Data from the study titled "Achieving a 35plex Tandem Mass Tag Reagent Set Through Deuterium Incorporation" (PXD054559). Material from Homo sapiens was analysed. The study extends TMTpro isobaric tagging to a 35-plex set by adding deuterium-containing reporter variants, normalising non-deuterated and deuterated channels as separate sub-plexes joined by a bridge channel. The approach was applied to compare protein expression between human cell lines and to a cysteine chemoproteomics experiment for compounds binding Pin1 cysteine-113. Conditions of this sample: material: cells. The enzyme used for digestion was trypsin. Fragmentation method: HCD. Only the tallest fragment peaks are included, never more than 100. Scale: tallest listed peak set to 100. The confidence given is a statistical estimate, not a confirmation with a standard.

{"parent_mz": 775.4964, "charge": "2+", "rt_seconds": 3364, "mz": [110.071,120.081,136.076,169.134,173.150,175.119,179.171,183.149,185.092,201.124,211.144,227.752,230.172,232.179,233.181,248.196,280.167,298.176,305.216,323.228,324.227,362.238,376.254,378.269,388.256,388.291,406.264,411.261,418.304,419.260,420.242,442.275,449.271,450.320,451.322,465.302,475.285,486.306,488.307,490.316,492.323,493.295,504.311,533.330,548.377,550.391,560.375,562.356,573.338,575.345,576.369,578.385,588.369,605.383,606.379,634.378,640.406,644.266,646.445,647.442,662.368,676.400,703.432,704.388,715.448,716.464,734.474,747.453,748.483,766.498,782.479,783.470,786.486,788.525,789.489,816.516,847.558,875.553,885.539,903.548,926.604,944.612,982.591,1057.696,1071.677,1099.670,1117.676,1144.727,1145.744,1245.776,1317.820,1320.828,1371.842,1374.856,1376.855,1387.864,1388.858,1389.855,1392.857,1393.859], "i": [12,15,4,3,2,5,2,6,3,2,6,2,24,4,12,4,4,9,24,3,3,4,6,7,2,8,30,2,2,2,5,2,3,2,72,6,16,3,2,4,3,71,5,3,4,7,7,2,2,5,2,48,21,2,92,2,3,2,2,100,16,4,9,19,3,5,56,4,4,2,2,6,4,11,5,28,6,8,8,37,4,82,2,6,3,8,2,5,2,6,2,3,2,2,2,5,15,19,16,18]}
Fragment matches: {"451.322": "y1 +K[TMTpro]", "550.391": "y2 +V", "647.442": "y3 +P", "734.474": "y4 +S", "847.558": "y5 +L", "944.612": "y6 +P", "1057.696": "y7 +L", "1144.727": "y8 +S", "406.264": "b1 +[TMTpro]-T", "493.295": "b2 +S", "606.379": "b3 +L", "703.432": "b4 +P", "816.516": "b5 +L", "903.548": "b6 +S", "1099.670": "b8 +PV", "716.464": "y4-H2O", "926.604": "y6-H2O", "475.285": "b2-H2O", "588.369": "b3-H2O", "885.539": "b6-H2O", "982.591": "b7-H2O", "378.269": "a1", "465.302": "a2", "578.385": "a3", "788.525": "a5", "875.553": "a6", "1071.677": "a8", "766.498": "precursor-H2O(2+)", "183.149": "internal LP-CO", "185.092": "internal SP", "201.124": "internal SL", "211.144": "internal LP", "280.167": "internal SLP-H2O", "298.176": "internal SLP", "324.227": "internal LPL", "411.261": "internal SLPL", "305.216": "whole tag"}
Likeliest peptide: [TMTpro]-TSLPLSPVK[TMTpro] [secure, 99%]
PTMs: a TMTpro tag on the N-terminus and a TMTpro tag on K9
Monoisotopic mass: 1548.9736 Da
Backbone bonds with an ion: 8 of 8
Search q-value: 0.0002
From protein: Ankyrin repeat and LEM domain-containing protein 2 (ANKLE2, Q86XL3)
Location: 263-271
Measured neutral mass: 1548.978 Da